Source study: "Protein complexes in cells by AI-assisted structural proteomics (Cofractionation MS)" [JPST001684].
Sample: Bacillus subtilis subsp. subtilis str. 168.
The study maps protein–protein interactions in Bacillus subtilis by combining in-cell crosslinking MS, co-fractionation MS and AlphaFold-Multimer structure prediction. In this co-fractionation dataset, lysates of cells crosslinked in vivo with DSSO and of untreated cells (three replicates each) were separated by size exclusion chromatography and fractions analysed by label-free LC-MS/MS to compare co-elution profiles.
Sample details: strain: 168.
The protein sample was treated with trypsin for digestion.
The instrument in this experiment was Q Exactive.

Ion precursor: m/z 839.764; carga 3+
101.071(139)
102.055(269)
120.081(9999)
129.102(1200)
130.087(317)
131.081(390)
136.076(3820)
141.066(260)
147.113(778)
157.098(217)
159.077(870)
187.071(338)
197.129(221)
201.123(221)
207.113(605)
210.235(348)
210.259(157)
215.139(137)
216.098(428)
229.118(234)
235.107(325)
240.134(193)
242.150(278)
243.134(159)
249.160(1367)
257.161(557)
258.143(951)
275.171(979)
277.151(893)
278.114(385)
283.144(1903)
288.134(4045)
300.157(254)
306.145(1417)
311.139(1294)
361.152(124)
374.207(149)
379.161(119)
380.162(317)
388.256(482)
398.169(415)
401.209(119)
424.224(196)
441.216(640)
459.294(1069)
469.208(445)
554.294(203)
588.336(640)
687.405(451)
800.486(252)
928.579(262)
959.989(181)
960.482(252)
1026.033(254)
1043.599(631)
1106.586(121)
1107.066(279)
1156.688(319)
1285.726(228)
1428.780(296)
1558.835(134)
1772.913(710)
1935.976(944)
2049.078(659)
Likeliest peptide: ASFYLYNTEE[Methyl]EIDKLVEALQK 65% or ASFYLYNTE[Methyl]EEIDKLVEALQK 15% or ASFYLYNTEEE[Methyl]IDKLVEALQK 10%
Localization is not certain.
From protein: Cysteine desulfurase SufS (sufS, O32164)
Marked peaks, taking the likeliest candidate: y_1 147.113 | y_2 275.171 | y_3 388.256 | y_4 459.294 | y_5 588.336 | y_6 687.405 | y_7 800.486 | y_8 928.579 | y_9 1043.599 | y_10 1156.688 | y_11 1285.726 | y_12 1428.780 | y_15 1772.913 | y_16 1935.976 | y_17 2049.078 | y_18++ 1106.586 | b_2 159.077 | b_3 306.145 | b_4 469.208 | y_1-H2O 129.102 | y_1-NH3 130.087 | y_2-H2O 257.161 | y_2-NH3 258.143 | y_16-NH3++ 959.989 | b_2-H2O 141.066 | b_3-H2O 288.134 | a_2 131.081 | a_4 441.216 | int(ID-CO) 201.123 | int(SF-CO) 207.113 | int(EI-CO) 215.139 | int(NT) 216.098 | int(ID) 229.118 | int(SF) 235.107 | int(LQ) 242.150 | int(EI) 243.134 | int(YN) 278.114 | int(FY-CO) 283.144 | int(VEA) 300.157 | int(FY) 311.139 | int(YNT-H2O) 361.152 | int(YNT) 379.161 | int(SFY-H2O) 380.162 | int(SFY) 398.169 | int(FYL) 424.224 | immonium Q 101.071 | immonium E 102.055 | immonium F 120.081 | immonium Y 136.076 | y_16-NH3++ M+1 960.482